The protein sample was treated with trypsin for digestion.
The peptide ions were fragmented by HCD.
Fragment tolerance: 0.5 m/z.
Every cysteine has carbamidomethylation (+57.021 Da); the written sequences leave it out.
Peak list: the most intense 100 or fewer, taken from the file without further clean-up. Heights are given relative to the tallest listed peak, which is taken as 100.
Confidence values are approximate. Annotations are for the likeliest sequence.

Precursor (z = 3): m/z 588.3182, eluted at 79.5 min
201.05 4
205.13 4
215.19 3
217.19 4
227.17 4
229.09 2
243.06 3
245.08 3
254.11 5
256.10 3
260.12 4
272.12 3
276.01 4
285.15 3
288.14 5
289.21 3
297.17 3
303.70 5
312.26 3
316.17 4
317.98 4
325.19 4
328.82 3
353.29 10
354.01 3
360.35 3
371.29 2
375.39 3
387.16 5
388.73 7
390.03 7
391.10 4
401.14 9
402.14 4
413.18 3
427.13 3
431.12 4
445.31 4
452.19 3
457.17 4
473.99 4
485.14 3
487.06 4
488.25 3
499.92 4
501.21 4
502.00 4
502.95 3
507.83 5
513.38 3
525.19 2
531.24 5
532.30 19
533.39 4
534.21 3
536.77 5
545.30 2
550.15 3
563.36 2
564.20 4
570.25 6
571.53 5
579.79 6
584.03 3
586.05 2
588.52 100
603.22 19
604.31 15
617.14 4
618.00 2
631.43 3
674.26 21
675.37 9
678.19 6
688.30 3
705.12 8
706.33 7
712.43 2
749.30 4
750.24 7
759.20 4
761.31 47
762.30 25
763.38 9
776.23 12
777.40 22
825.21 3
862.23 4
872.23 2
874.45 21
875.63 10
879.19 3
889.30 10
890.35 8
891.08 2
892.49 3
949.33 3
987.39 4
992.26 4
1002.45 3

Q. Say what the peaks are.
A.
288.14,y2
401.14,y3
532.30,y4
603.22,y5
674.26,y6
761.31,y7
874.45,y8
987.39,y9
276.01,b3
390.03,b4
487.06,b5
705.12,b7
776.23,b8
388.73,b8^2
889.30,b9
1002.45,b10
617.14,b6-NH3
533.39,y4 isotope
675.37,y6 isotope
762.30,y7 isotope
875.63,y8 isotope

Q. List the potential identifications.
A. GM(ox)ANPFAAILSAAMLLR
Certainty: 0.99

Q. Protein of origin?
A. 3-isopropylmalate dehydrogenase (leuB, P05645), residues 291 to 307.